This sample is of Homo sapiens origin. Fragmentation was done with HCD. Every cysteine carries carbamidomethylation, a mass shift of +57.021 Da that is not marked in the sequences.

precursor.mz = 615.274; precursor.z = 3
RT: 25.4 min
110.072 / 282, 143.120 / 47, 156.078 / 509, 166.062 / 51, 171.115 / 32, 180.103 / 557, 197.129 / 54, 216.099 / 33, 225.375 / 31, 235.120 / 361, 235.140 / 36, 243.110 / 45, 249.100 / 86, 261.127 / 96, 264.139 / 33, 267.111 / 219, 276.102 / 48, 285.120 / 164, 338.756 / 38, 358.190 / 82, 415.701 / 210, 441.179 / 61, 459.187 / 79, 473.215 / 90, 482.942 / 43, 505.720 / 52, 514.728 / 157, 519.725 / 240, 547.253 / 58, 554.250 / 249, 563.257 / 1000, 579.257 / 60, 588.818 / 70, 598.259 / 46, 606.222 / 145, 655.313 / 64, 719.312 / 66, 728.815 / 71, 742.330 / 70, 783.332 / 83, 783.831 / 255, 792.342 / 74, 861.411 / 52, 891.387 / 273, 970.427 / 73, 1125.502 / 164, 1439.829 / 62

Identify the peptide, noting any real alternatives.
IM[+15.9949]QNTDPHSQEYVEH (very strong)

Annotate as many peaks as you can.
| m/z | ion |
|---|---|
| 563.257 | y9++ |
| 156.078 | y1 |
| 235.120 | internal-PH |
| 110.072 | H immonium |
| 891.387 | y7 |
| 783.831 | y13-NH3++ |
| 554.250 | y9-H2O++ |
| 267.111 | y2-H2O |
| 285.120 | y2 |
| 1125.502 | y9 |
| 514.728 | y8++ |
| 261.127 | b2 |
| 783.332 | y13-H2O++ |
| 459.187 | internal-QNTD |
| 792.342 | y13++ |
| 719.312 | b6 |
| 579.257 | internal-PHSQE |
| 547.253 | y4 |
| 197.129 | b2-CH4SO |
| 505.720 | y8-H2O++ |
| 276.102 | internal-M[+15.9949]Q |
| 243.110 | internal-QN |
| 216.099 | internal-NT |